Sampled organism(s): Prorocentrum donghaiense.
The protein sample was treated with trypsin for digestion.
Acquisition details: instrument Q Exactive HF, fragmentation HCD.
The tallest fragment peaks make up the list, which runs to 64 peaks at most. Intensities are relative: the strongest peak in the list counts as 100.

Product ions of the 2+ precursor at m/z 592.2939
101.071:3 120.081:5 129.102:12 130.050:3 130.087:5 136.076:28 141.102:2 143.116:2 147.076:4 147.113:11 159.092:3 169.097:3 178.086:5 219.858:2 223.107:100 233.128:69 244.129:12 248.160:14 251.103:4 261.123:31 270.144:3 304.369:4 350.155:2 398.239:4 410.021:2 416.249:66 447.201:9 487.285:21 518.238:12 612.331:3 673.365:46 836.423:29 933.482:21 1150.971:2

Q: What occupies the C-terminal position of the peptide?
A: Lysine [K].

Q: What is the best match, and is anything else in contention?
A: SYPYWAPATK, almost certain, 99%

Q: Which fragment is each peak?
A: 223.107 a2, 233.128 int(YP-CO), 416.249 y4, 673.365 y6, 261.123 int(YP), 836.423 y7, 136.076 Y immonium, 933.482 y8, 487.285 y5, 248.160 y2, 129.102 y1-H2O, 518.238 int(PYWA), 147.113 y1, 447.201 int(PYW), 130.087 y1-NH3, 398.239 y4-H2O, 251.103 b2, 159.092 W immonium, 270.144 int(PAT), 169.097 int(AP), 141.102 int(AP-CO)

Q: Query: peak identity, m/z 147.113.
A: m/z 147.113, ion y1, the last residue (K), charge 1+.